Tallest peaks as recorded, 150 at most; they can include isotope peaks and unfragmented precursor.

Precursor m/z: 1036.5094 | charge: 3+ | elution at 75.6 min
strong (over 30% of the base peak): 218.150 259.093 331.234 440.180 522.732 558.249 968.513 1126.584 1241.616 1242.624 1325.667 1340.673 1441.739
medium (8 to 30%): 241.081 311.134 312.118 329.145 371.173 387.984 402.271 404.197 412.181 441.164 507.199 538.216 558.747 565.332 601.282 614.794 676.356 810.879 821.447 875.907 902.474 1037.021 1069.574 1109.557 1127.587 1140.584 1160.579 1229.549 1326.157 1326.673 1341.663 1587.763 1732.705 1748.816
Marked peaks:
y2	218.150
y3	331.234
y4	402.271
y5	565.332
y7	821.447
y8	968.513
y9	1069.574
y10	1126.584
y11	1241.616
y12	1340.673
y13	1441.739
y16	1748.816
y21^2+	1140.584
y24^2+	1325.667
b3	329.145
y6-NH3	676.356
y10-NH3	1109.557
y14-NH3	1587.763
b3-H2O	311.134
b3-NH3	312.118
b4-H2O	440.180
b4-NH3	441.164
b5-NH3	538.216
b9-H2O^2+	522.732
b10-H2O^2+	558.249
b11-NH3	1229.549
b11-H2O^2+	614.794
b16-NH3^2+	875.907
int. EE-H2O	241.081
int. EE	259.093
int. PLC[+57.0215]	371.173
b10-H2O^2+ isotope	558.747
y10 isotope	1127.587
y11 isotope	1242.624
y24^2+ isotope	1326.157
Peptide call: QAEEPLC[+57.0215]PHALLSGYTVDGTFQQYAIAK (0.99)
Formula: C139H211N35O44S; Calculated monoisotopic mass: 3106.5070 Da; Mass error: -0.2 ppm; Cleavages seen: 15 of 27; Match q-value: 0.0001; Protein match: alcohol dehydrogenase (ASPBRDRAFT_58052, A0A1L9UAX2); Protein positions: 106-133; Organism: Aspergillus brasiliensis; Precursor neutral mass: 3106.506 Da; Order not fixed by the main ion series: Q1-E3, P5-C7, P8-L12, S13-Y15, A27-K28

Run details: The origin of the sample is Aspergillus brasiliensis CBS 101740. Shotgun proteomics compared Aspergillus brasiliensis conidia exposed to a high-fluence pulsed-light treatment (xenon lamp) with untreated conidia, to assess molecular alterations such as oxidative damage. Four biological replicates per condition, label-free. Sample conditions: strain: CBS 101740; material: conidia; treatment: untreated control; dose: 0 J/cm2. The proteins had been digested by trypsin. The spectra were recorded on Q Exactive HF.